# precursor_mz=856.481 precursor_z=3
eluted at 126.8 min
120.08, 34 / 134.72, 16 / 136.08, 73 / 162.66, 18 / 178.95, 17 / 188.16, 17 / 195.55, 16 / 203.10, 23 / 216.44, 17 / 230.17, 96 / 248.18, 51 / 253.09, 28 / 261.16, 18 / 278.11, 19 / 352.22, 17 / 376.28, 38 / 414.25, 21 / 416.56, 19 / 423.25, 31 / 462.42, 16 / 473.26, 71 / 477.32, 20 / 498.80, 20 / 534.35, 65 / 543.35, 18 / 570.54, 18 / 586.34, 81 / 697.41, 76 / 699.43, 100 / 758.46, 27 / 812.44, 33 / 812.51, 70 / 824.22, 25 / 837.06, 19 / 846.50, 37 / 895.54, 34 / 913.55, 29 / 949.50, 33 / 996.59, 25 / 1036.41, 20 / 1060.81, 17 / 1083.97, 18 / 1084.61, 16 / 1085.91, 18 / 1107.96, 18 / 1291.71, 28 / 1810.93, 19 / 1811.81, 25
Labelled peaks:
376.28  y1 +K(tmt)
477.32  y2 +T
534.35  y3 +G
697.41  y4 +Y
812.44  y5 +D
949.50  y6 +H
473.26  b2 +(tmt)-QD
586.34  b3 +I
699.43  b4 +I
812.51  b5 +L
913.55  b6 +T
1291.71  b9 +TYN
895.54  b6-H2O
996.59  b7-H2O
203.10  int(TT)
253.09  int(HD)
278.11  int(YN)
136.08  immonium Y
230.17  cleaved tag
Best hit: (tmt)-QDIILTTYNILTHDYGTK(tmt)
Probability correct: 0.99
Modifications: a TMT 6/10/11-plex tag on the N-terminus and a TMT 6/10/11-plex tag on K18 | Share of listed intensity explained: 60% | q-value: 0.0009 | Species: Mus musculus | Order not shown by the fragments: Q1-D2, T7-N9, I10-T12

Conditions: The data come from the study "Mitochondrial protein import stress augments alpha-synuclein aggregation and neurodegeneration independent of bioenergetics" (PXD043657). Source species: Mus musculus. Recorded for this sample: material: spinal cord, Triton X-100 insoluble fraction; extract: 0.5% Triton X-100 insoluble fraction. Digestion was done with trypsin. Mass spectrometer: Orbitrap Fusion Lumos.